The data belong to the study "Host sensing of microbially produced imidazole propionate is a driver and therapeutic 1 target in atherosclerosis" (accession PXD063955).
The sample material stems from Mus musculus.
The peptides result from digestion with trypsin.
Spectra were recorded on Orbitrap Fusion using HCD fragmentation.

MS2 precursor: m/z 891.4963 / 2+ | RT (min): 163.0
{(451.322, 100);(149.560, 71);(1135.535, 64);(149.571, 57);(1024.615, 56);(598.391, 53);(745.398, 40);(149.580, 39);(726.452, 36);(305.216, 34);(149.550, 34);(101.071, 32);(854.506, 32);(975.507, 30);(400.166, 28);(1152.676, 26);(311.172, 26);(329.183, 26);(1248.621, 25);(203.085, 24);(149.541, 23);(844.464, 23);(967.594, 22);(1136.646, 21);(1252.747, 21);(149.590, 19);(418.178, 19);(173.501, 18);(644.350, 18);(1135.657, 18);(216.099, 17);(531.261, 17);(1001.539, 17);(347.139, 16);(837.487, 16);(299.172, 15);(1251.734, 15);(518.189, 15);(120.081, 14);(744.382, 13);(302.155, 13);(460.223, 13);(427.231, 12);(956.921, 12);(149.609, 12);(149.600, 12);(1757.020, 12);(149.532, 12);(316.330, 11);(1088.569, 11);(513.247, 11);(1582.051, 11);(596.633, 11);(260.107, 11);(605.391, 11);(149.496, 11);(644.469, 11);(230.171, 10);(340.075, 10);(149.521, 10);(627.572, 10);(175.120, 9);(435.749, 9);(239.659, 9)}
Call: LSQMAVQGLQQFK[TMTpro]
Confidence in the match: 0.99
Mods: a TMTpro tag on K13; Monoisotopic mass: 1780.9830 Da; Mass error: -2.8 ppm; Cleavages seen: 10 of 12; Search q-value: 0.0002; Residues the ladder does not order: L1-Q3
Annotation: 451.322 y1; 598.391 y2; 726.452 y3; 854.506 y4; 967.594 y5; 1024.615 y6; 1152.676 y7; 1251.734 y8; 329.183 b3; 460.223 b4; 531.261 b5; 837.487 y4-NH3; 1135.657 y7-NH3; 311.172 b3-H2O; 513.247 b5-H2O; 299.172 int. AVQ; 302.155 int. MAV; 347.139 int. SQM; 418.178 int. SQMA; 427.231 int. QGLQ; 101.071 Q immonium; 120.081 F immonium; 305.216 intact tag; 1252.747 y8 iso1